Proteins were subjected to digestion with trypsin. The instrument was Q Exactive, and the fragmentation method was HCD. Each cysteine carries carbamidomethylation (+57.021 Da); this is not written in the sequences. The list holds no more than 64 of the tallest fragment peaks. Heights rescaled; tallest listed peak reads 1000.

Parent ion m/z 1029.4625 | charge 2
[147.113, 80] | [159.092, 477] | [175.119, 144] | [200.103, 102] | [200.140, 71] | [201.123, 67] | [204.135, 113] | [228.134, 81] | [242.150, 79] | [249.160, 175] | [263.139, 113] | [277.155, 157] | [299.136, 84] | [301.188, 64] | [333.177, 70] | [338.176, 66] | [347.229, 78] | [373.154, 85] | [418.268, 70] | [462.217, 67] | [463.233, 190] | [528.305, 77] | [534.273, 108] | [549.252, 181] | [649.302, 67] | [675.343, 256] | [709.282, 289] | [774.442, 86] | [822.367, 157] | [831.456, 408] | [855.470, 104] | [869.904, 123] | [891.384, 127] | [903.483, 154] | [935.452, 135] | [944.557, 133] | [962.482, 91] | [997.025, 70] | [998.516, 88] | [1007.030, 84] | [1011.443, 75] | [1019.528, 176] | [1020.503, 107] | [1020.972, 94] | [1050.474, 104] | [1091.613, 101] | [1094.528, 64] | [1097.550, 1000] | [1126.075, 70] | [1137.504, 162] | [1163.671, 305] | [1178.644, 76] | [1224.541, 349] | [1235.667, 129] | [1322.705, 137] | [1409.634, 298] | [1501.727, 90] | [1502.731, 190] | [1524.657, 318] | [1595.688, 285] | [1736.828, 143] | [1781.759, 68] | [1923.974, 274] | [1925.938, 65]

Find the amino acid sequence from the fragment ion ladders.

The precursor m/z of 1029.4625 at charge 2+ translates to a neutral mass of 2056.910 Da.

From a start of water plus a proton (19.018), the y ions read from the C-terminal end:
y1 147.113: +128.095 = K
y2 204.135: +57.022 = G
y3 333.177: +129.042 = E
y4 462.217: +129.040 = E
y5 549.252: +87.035 = S
y6 709.282: +160.030 = C(+57.02)
y7 822.367: +113.085 = L/I
y8 935.452: +113.085 = L/I
y9 1050.474: +115.022 = D
y10 1137.504: +87.030 = S
y11 1224.541: +87.037 = S
y13 1409.634: +185.093 = a gap that could be A + N, or G + Q
y14 1524.657: +115.023 = D
y15 1595.688: +71.031 = A
y16 1781.759: +186.071 = W
Taking the last y ion from MH+ leaves 276.16 = a gap that could be L/I + Y

From a start of one proton (1.007), the b ions read from the N-terminal end:
b2 277.155: +276.148 = a gap that could be L/I + Y
b3 463.233: +186.078 = W
b4 534.273: +71.040 = A
b5 649.302: +115.029 = D

Together the steps give <gap 276.148>WAD<gap 185.093>SSDLLCSEEGK, with each open stretch written as its mass. L is written for L/I.

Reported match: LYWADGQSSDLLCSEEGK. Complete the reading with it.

276.148 = LY (calculated 276.147)
185.093 = GQ (calculated 185.080)
Calculated mass 2056.905 Da; observed 2056.910 Da.

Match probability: 0.99
Ions assigned: 147.113 y_1, 159.092 immonium W, 204.135 y_2, 249.160 a_2, 277.155 b_2, 333.177 y_3, 373.154 WAD internal, 462.217 y_4, 463.233 b_3, 534.273 b_4, 549.252 y_5, 649.302 b_5, 709.282 y_6, 822.367 y_7, 891.384 y_16 2+, 935.452 y_8, 1050.474 y_9, 1137.504 y_10, 1224.541 y_11, 1409.634 y_13, 1524.657 y_14, 1595.688 y_15, 1781.759 y_16